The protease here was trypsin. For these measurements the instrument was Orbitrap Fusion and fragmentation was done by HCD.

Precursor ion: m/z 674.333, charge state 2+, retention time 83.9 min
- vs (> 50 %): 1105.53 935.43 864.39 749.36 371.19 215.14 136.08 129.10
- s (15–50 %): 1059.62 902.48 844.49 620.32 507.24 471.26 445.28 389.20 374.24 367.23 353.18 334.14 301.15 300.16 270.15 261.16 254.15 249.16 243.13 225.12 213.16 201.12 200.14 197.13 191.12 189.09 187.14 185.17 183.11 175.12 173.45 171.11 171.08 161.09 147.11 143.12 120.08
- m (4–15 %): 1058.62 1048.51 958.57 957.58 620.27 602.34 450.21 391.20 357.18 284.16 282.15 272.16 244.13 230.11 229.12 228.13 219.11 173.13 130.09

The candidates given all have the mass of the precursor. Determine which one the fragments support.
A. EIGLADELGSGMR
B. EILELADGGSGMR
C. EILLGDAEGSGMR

A (EIGLADELGSGMR).

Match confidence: firm, 99%
Annotation: y1+ (175.12), a2+ (215.14), b2-H2O+ (225.12), b2+ (243.13), a3+ (272.16), b3-H2O+ (282.15), b3+ (300.16), internal-GLAD (357.18), y4+ (450.21), y5+ (507.24), y6+ (620.32), y7+ (749.36), y8+ (864.39), y9+ (935.43), y10+ (1048.51), y11+ (1105.53)
Likely interfering peptide: STVTIGLTQALNK (2+), giving y1+ (147.11), b2+ (189.09), y2+ (261.16), y3+ (374.24), b4+ (389.20), y4+ (445.28), y8+ (844.49), y9+ (957.58), y10+ (1058.62)